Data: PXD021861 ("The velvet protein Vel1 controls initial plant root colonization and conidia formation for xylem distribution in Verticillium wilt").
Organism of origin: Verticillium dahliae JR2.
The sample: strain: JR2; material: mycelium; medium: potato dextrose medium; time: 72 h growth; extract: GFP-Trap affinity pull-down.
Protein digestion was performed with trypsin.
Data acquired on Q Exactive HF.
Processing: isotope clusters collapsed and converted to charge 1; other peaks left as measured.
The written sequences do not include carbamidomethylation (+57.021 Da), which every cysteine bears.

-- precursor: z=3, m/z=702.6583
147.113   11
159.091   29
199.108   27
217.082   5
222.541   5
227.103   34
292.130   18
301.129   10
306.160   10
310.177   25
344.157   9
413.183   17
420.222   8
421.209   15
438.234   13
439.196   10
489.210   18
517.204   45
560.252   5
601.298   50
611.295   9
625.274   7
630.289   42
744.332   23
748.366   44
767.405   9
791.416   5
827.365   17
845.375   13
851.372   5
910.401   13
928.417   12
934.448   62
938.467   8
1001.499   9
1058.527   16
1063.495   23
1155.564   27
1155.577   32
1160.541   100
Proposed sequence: TDYHINTTPEWFYQYK [99%]
Modifications: none
Monoisotopic mass: 2104.9531 Da
Share of listed intensity explained: 82%
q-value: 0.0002
Protein's organism: Verticillium dahliae
Measured neutral mass: 2104.953 Da
Fragment ions: 147.113 is y1+; 159.091 is immonium W; 199.108 is internal-TP; 217.082 is b2+; 227.103 is internal-PE; 292.130 is internal-YQ; 301.129 is internal-YH; 310.177 is y2+; 413.183 is internal-PEW; 420.222 is y3-H2O+; 421.209 is y3-NH3+; 438.234 is y3+; 439.196 is internal-FYQ; 489.210 is a4+; 517.204 is b4+; 560.252 is internal-PEWF; 601.298 is y4+; 625.274 is internal-WFYQ; 630.289 is b5+; 744.332 is b6+; 748.366 is y5+; 827.365 is b7-H2O+; 845.375 is b7+; 851.372 is internal-PEWFYQ; 928.417 is b8-H2O+; 934.448 is y6+; 1063.495 is y7+; 1160.541 is y8+